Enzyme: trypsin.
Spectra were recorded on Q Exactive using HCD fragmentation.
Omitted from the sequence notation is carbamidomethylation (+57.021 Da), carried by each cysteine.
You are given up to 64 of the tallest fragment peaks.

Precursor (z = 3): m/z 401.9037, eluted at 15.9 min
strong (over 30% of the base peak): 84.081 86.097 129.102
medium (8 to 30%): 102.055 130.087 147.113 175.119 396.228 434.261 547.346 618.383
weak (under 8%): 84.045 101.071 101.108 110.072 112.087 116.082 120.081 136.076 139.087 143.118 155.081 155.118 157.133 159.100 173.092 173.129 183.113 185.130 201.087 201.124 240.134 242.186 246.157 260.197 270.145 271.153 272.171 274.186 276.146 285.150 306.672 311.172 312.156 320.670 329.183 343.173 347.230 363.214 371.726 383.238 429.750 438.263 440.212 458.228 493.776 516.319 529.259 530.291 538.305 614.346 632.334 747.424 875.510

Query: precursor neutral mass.
Result 1202.689 Da; calc: (m/z − 1.00728) × 3.

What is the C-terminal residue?
The residue is lysine (K).

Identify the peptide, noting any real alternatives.
KAEKEALSSLK
Probability: 99%

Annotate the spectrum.
| m/z | ion |
|---|---|
| 84.081 | K-NH3 immonium |
| 129.102 | y1-H2O |
| 86.097 | L/I immonium |
| 434.261 | y4 |
| 147.113 | y1 |
| 130.087 | y1-NH3 |
| 396.228 | p-NH3^3 |
| 547.346 | y5 |
| 618.383 | y6 |
| 102.055 | E immonium |
| 347.230 | y3 |
| 329.183 | b3 |
| 747.424 | y7 |
| 538.305 | y10^2 |
| 260.197 | y2 |
| 84.045 | E-H2O immonium |
| 157.133 | int. AL-CO |
| 173.092 | int. AE-CO |
| 458.228 | int. AEKE |
| 438.263 | y8^2 |
| 183.113 | b2-NH3 |
| 285.150 | b5-NH3^2 |
| 201.124 | int. LS |
| 201.087 | int. AE |
| 311.172 | b3-H2O |
| 101.108 | a1 |
| 312.156 | b3-NH3 |
| 320.670 | b6-NH3^2 |
| 173.129 | int. LS-CO |
| 242.186 | y2-H2O |
| 493.776 | y9-H2O^2 |
| 429.750 | y8-NH3^2 |
| 185.130 | int. AL |